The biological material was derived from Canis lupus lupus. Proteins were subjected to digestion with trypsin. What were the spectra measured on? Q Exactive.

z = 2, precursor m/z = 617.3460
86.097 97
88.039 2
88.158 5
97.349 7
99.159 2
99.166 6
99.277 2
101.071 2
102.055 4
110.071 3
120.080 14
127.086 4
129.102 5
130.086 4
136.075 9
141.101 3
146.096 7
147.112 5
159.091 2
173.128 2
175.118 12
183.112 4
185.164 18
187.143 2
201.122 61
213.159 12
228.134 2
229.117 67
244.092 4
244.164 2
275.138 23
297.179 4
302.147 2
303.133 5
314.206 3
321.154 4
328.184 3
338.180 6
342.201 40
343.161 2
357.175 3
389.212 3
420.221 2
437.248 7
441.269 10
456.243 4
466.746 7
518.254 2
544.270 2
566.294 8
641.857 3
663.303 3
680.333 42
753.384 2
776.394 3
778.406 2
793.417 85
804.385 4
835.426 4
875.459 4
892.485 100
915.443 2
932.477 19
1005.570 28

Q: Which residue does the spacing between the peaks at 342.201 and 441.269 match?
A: They sit 99.068 apart, and that matches valine (V) (residue mass 99.068).

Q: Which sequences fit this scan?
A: DLIVLNEVYR
Certainty: high, 99%

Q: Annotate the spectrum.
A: L/I immonium = 86.10, a1 = 88.04, E immonium = 102.06, Y immonium = 136.08, y1 = 175.12, int. IV-CO = 185.16, a2 = 201.12, int. IV = 213.16, int. LN = 228.13, b2 = 229.12, int. NE = 244.09, a3 = 314.21, y2-NH3 = 321.15, y2 = 338.18, b3 = 342.20, int. NEV = 343.16, int. LNE = 357.18, y3-NH3 = 420.22, y3 = 437.25, b4 = 441.27, int. VLNE = 456.24, y4 = 566.29, y5-NH3 = 663.30, y5 = 680.33, y6-NH3 = 776.39, y6 = 793.42, y7-NH3 = 875.46, y7 = 892.49, y8 = 1005.57

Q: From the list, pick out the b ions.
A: b2, b3 and b4.

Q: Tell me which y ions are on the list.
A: y1, y2, y3, y4, y5, y6, y7 and y8.

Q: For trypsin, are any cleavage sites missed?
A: There are none.

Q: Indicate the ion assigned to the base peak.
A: m/z 892.485 is assigned as y7, that is, the last 7 residues (VLNEVYR), charge 1+.